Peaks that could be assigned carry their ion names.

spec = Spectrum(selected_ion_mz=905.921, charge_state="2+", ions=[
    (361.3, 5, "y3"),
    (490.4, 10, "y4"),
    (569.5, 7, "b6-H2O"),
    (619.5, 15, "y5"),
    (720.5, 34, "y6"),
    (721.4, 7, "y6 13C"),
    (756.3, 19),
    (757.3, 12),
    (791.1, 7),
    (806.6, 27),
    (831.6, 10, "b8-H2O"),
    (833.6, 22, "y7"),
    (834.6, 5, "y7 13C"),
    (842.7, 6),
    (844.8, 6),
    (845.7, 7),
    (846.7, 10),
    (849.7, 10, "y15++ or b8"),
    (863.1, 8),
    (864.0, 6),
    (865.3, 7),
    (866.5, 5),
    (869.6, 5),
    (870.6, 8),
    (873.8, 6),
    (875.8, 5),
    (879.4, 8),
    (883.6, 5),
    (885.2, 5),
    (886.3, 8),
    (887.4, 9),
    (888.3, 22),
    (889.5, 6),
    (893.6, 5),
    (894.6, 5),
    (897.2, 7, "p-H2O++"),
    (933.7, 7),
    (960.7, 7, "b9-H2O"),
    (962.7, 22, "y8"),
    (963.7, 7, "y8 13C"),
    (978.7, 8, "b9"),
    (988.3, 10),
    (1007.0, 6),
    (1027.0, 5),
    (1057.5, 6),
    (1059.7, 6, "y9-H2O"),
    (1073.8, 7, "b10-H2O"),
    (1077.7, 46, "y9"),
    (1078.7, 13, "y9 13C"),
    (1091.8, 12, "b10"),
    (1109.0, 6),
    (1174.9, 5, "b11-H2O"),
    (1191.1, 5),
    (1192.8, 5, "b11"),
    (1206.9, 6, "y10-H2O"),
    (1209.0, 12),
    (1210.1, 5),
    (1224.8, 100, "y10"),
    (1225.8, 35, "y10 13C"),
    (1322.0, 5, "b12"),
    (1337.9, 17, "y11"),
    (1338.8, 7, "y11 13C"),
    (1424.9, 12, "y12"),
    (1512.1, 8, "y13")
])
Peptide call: IGESSIFDELTEEGER
Conf.: almost certain
Close rivals: none
Mods: none; Molecular formula: C76H119N19O32; Calculated monoisotopic mass: 1809.8269 Da; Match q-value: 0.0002; Precursor neutral mass: 1809.827 Da; Order not shown by the fragments: I1-E3, G14-R16

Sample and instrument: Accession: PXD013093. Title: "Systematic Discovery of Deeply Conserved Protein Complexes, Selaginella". The material is from Selaginella moellendorffii. Sample details: run type: fraction series; material: green tissue; extract: native protein extract, size exclusion chromatography; fraction: SEC fraction 23. Peptides were generated by digestion with trypsin. Run on Orbitrap Fusion Lumos. The fragment scans are low resolution (about ±0.5 m/z).